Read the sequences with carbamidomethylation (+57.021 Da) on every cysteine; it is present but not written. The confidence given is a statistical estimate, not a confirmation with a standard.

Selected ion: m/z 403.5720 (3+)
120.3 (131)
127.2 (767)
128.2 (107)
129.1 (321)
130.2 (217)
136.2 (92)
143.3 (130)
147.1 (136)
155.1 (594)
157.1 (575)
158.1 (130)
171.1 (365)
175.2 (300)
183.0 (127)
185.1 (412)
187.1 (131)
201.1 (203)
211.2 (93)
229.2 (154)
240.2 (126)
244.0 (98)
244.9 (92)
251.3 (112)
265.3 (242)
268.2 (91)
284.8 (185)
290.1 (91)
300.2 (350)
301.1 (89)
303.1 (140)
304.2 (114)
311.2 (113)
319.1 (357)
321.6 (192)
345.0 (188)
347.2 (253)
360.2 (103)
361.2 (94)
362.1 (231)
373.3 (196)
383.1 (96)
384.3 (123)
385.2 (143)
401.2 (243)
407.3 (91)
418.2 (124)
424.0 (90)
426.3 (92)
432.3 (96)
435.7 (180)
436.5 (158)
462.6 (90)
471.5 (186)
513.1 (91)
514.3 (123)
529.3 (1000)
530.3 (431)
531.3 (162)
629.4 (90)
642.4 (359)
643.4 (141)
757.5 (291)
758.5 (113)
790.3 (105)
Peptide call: GPLALDLPERK
Conf.: 0.99
Chemical formula: C54H93N15O16 | Calculated mass: 1207.6925 Da | Matched intensity: 37% | Bond coverage: 8 of 10 | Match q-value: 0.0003 | Measured neutral mass: 1207.694 Da
Assignments: [(127.2, "a2+"), (129.1, "y1-H2O+"), (147.1, "y1+"), (155.1, "b2+"), (240.2, "a3+"), (268.2, "b3+"), (303.1, "y2+"), (432.3, "y3+"), (471.5, "y8++"), (529.3, "y4+"), (530.3, "y4+ M+1"), (642.4, "y5+"), (643.4, "y5+ M+1"), (757.5, "y6+"), (758.5, "y6+ M+1")]

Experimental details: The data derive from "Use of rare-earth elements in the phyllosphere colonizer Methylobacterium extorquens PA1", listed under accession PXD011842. This sample is of Methylorubrum extorquens PA1 origin. Sample conditions: strain: PA1; material: bacterial cells. Protease for the digest: trypsin. Spectra were recorded on Orbitrap Fusion using HCD fragmentation. Fragment masses are of low resolution, good to about 0.5 m/z.